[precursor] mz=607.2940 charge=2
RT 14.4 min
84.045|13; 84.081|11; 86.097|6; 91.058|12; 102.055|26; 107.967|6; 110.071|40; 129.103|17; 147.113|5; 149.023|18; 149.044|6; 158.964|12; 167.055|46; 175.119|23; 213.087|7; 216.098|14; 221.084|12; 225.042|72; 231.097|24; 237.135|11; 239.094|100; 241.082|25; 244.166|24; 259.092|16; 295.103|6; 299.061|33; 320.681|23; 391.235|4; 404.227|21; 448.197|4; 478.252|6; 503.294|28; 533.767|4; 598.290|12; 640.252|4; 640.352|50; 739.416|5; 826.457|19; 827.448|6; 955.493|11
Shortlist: {"EEESVHVTQR": "high, 99%"}
Share of listed intensity explained: 46% | Protein: Origin recognition complex subunit 3 (ORC3, Q9UBD5) | Residues: 166-175 | Neutral mass: 1212.573 Da | Stretches of unproven order: T8-Q9
Assignments: y1 175.119, y3 404.227, y4 503.294, y5 640.352, y5++ 320.681, y6 739.416, y7 826.457, y8 955.493, y8++ 478.252, b2 259.092, y9-H2O++ 533.767, b2-H2O 241.082, a1 102.055, a2 231.097, parent-H2O++ 598.290, int. VH 237.135, E-H2O immonium 84.045, H immonium 110.071

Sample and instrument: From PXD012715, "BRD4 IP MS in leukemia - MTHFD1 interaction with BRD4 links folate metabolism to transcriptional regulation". Sample from Homo sapiens. Conditions of this sample: material: nuclear extract of leukemia cells; extract: BRD4 immunopurification, on-bead digest. enzyme=trypsin. Spectra were recorded on Q Exactive using HCD fragmentation.